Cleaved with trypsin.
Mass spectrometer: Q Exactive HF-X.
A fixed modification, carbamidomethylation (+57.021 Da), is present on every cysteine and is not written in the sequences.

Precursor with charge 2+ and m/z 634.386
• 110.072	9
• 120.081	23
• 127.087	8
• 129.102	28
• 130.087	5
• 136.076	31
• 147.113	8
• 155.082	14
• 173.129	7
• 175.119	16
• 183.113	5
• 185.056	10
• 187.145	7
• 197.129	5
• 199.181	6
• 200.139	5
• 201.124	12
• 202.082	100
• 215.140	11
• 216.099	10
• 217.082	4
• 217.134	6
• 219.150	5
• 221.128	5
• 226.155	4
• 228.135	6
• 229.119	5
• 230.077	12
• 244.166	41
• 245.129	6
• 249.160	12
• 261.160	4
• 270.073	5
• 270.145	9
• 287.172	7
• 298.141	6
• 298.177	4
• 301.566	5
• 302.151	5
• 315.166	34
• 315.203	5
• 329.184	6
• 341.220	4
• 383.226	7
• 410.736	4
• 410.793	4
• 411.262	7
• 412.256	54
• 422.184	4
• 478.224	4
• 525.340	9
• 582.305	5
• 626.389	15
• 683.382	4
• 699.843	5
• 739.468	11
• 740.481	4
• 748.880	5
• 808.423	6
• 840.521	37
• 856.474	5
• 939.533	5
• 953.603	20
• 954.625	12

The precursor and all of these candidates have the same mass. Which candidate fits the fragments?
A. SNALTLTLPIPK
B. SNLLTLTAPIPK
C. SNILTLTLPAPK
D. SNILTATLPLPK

C.

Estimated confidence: confident, 99%
Marked peaks: 202.082: b2, 412.256: y4, 244.166: y2, 840.521: y8, 315.166: b3, 129.102: y1-H2O, 953.603: y9, 626.389: y6, 739.468: y7, 215.140: internal LT, 185.056: b2-NH3, 525.340: y5, 147.113: y1, 287.172: a3, 383.226: internal TLPA, 187.145: internal LT-CO, 228.135: internal NI, 298.141: b3-NH3, 130.087: y1-NH3, 200.139: internal NI-CO, 197.129: internal LT-H2O, 315.203: y3, 298.177: y3-NH3, 341.220: internal NIL, 226.155: y2-H2O